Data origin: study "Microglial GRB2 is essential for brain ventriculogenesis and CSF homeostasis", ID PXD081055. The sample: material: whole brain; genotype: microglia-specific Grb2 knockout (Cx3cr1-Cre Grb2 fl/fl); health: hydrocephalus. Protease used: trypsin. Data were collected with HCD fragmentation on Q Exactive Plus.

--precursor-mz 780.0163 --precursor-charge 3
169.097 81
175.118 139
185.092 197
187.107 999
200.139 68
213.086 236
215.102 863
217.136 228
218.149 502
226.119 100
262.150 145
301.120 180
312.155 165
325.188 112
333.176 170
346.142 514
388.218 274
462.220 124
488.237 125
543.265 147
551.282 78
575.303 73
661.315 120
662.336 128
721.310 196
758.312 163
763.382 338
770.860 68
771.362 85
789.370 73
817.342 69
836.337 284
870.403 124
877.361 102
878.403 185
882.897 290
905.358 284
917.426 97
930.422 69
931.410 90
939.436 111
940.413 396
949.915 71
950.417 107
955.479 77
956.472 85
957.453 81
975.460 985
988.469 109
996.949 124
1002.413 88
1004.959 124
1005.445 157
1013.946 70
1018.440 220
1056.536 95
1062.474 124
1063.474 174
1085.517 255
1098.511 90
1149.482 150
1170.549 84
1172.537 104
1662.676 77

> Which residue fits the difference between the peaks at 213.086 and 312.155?
It works out to 99.069, which fits valine (V) (residue mass 99.068).

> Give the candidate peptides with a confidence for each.
DPVQCSRDVM(ox)ICPDTSLEDAK (confidence 0.99)

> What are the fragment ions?
mz,ion
185.092,a2
200.139,y2-H2O
213.086,b2
218.149,y2
312.155,b3
325.188,int. PVQ
333.176,y3
462.220,y4
488.237,y9²⁺
575.303,y5
662.336,y6
763.382,y7
878.403,y8
949.915,y17²⁺
950.417,y17²⁺ M+1
957.453,y9-H2O
975.460,y9
1013.946,y18²⁺
1063.474,y19²⁺